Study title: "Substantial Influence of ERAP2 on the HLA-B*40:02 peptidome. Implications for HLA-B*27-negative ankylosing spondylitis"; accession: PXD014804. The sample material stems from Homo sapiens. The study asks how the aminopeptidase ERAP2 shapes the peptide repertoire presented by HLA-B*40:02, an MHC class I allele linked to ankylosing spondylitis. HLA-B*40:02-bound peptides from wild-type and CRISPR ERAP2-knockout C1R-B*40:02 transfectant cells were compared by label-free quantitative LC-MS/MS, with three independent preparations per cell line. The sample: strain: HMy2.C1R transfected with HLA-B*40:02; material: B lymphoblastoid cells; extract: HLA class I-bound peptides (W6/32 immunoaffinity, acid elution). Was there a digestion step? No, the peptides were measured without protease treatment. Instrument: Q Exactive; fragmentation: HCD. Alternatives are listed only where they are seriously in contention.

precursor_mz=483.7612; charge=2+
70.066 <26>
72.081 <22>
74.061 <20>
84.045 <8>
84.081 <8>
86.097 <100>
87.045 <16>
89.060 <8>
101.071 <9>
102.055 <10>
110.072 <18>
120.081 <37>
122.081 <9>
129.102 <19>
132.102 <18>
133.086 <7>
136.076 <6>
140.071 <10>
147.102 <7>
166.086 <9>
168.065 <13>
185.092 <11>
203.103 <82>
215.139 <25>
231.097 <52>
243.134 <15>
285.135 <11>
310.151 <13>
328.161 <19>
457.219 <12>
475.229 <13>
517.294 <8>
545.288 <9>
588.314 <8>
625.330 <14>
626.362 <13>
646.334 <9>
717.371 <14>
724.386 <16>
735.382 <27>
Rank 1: LETDTFKL - 0.70
Neutral mass: 965.508 Da
Ions assigned: 132.102 [y1], 724.386 [y6], 243.134 [b2], 215.139 [a2], 74.061 [imm. T], 84.045 [imm. E-H2O], 84.081 [imm. K-NH3], 86.097 [imm. L/I], 102.055 [imm. E], 120.081 [imm. F]